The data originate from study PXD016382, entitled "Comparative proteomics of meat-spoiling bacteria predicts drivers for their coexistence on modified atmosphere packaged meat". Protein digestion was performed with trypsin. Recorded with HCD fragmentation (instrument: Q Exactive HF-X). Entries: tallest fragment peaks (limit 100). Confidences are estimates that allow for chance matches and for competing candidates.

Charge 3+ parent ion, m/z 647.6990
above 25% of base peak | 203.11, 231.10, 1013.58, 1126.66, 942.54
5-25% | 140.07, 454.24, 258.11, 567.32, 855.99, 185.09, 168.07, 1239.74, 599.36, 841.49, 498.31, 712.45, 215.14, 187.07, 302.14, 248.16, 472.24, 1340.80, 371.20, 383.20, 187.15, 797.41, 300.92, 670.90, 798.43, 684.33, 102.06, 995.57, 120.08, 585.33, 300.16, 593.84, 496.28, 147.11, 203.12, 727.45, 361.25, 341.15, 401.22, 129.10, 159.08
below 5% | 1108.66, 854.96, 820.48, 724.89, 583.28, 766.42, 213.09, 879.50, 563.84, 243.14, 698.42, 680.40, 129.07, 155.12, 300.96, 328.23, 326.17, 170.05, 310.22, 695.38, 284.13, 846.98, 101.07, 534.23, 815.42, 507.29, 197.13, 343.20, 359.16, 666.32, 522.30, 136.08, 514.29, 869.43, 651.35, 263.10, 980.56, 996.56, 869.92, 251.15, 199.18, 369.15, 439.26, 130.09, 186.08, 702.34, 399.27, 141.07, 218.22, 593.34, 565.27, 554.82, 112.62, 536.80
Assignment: TEAGELTILATELTHLTK [0.99]
Chemical formula: C85H145N21O30
Monoisotopic mass: 1940.0466 Da
Matched intensity: 70%
Cleavages seen: 16 of 17
Precursor neutral mass: 1940.075 Da
Ion assignments: internal AG-28 (101.07) | immonium E (102.06) | internal AG (129.07) | y(1)-18 (129.10) | y(1)-17 (130.09) | y(1) (147.11) | internal GE-28 (159.08) | internal GE (187.07) | internal LT-28 (187.15) | internal LT-18 (197.13) | a(2) (203.11) | b(2)-18 (213.09) | internal LT (215.14) | b(2) (231.10) | internal EL (243.14) | y(2) (248.16) | internal HL (251.15) | internal EAG (258.11) | b(3)-18 (284.13) | internal GEL (300.16) | b(3) (302.14) | internal LTI-18 (310.22) | internal LTI (328.23) | b(4)-18 (341.15) | b(4) (359.16) | y(3) (361.25) | internal AGEL (371.20) | internal TILA (399.27) | y(4) (498.31) | y(9)(2+) (507.29) | y(10)-18(2+) (554.82) | y(10)(2+) (563.84) | b(6)-18 (583.28) | y(5) (599.36) | y(12)(2+) (670.90) | b(7)-18 (684.33) | b(7) (702.34) | y(6) (712.45) | y(13)(2+) (727.45) | b(8)-18 (797.41) | b(8) (815.42) | y(15)(2+) (820.48) | y(7) (841.49) | y(16)-18(2+) (846.98) | y(16)(2+) (855.99) | y(8) (942.54) | y(9)-18 (995.57) | y(9)-17 (996.56) | y(9) (1013.58) | y(10)-18 (1108.66) | y(10) (1126.66) | y(11) (1239.74) | y(12) (1340.80)